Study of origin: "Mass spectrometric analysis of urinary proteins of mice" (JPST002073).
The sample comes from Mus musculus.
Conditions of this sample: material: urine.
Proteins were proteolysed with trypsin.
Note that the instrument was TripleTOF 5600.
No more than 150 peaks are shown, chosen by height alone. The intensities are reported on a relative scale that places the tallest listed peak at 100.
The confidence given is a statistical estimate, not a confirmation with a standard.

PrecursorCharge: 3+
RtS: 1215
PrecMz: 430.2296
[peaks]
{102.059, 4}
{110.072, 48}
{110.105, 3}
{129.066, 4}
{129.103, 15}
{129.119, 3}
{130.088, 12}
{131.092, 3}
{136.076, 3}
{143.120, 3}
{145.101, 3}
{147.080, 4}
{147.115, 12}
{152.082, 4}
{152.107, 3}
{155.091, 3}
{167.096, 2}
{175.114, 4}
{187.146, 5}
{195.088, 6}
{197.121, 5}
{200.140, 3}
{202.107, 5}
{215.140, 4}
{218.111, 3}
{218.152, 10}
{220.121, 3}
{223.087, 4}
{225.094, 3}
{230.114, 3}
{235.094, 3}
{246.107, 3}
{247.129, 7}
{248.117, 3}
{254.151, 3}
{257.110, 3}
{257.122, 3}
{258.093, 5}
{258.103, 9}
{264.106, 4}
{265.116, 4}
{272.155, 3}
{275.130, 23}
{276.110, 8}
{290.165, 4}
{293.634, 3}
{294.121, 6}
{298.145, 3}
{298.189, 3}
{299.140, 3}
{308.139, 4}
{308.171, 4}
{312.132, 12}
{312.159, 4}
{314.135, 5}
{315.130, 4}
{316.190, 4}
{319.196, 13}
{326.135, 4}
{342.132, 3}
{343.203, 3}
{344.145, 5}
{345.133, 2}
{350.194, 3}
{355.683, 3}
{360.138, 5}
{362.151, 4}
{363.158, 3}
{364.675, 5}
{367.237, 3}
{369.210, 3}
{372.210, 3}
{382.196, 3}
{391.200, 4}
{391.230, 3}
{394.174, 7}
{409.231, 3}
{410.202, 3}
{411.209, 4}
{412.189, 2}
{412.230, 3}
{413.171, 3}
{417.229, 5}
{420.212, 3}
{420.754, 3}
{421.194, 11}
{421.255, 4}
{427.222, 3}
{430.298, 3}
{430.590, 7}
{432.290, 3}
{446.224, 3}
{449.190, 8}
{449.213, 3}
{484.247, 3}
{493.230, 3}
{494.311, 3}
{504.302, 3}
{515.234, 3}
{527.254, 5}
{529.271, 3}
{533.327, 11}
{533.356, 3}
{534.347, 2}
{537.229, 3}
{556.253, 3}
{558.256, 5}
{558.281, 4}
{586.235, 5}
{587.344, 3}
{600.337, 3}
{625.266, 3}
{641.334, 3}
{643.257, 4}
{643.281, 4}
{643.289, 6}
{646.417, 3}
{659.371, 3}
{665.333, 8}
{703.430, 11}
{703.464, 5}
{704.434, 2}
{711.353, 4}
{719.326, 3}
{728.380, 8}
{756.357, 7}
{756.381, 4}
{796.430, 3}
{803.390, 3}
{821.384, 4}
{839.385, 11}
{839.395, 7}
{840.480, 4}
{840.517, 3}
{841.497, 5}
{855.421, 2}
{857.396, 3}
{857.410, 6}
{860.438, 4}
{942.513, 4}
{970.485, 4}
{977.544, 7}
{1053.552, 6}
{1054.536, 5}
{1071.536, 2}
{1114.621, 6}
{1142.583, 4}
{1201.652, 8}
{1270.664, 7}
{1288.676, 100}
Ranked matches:
  SSHHHGLTITAK (confidence 0.99)
Chemical formula: C55H89N19O17; Mass error: -1.1 ppm; Explained intensity: 45%; Cleavages seen: 11 of 11; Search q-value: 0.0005; Protein: Protein AMBP (Ambp, Q07456); Location: 137-148; Species: Mus musculus
Fragment ions: y1 (147.115), y2 (218.152), y3 (319.196), y4 (432.290), y5 (533.327), y6 (646.417), y7 (703.430), y8 (840.480), y8^2+ (420.754), y9 (977.544), y10 (1114.621), y10^3+ (372.210), y11 (1201.652), b3 (312.132), b4 (449.190), b5^2+ (293.634), b6 (643.281), b7 (756.357), b8 (857.410), b9 (970.485), b10 (1071.536), b11 (1142.583), y1-H2O (129.103), y1-NH3 (130.088), y2-H2O (200.140), b3-H2O (294.121), b6-H2O (625.266), b8-H2O (839.395), a2 (147.080), a4 (421.194), prec (1288.676), HGL internal (308.171), TIT internal (316.190), HHH internal (412.189), imm(H) (110.072), y1-NH3 13C (131.092), y7 13C (704.434)